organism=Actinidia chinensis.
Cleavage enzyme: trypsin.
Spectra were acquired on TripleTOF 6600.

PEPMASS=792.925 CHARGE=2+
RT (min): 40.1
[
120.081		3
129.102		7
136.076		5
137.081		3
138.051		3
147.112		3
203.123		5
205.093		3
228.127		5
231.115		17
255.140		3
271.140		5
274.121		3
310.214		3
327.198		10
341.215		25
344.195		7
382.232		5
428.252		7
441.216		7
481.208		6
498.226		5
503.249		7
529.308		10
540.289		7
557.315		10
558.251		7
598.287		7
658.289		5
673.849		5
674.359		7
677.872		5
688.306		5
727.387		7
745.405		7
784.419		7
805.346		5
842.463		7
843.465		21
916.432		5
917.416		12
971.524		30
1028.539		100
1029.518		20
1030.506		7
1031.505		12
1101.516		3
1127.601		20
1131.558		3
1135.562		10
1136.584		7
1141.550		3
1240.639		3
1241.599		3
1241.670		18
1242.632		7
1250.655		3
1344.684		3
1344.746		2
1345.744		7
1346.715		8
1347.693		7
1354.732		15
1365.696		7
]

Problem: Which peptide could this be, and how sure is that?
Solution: MVLNVGPFDLASPPK - near certain

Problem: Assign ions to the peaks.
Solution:
- 147.11: y1
- 341.22: y3
- 428.25: y4
- 727.39: y7
- 971.52: y9
- 1028.54: y10
- 1127.60: y11
- 1241.67: y12
- 1354.73: y13
- 677.87: y13^2
- 231.12: b2
- 344.20: b3
- 557.32: b5
- 129.10: y1-H2O
- 441.22: b4-NH3
- 540.29: b5-NH3
- 203.12: a2
- 784.42: p-NH3^2
- 271.14: int(NVG)
- 120.08: F immonium

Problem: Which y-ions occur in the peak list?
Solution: y1, y3, y4, y7, y9, y10, y11, y12 and y13.

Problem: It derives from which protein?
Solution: Glycosyltransferase (CEY00_Acc08226, A0A2R6RED9), residues 235 to 249.

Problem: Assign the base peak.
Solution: Peak at m/z 1028.539, assigned y10: the last 10 residues (GPFDLASPPK), charge 1+.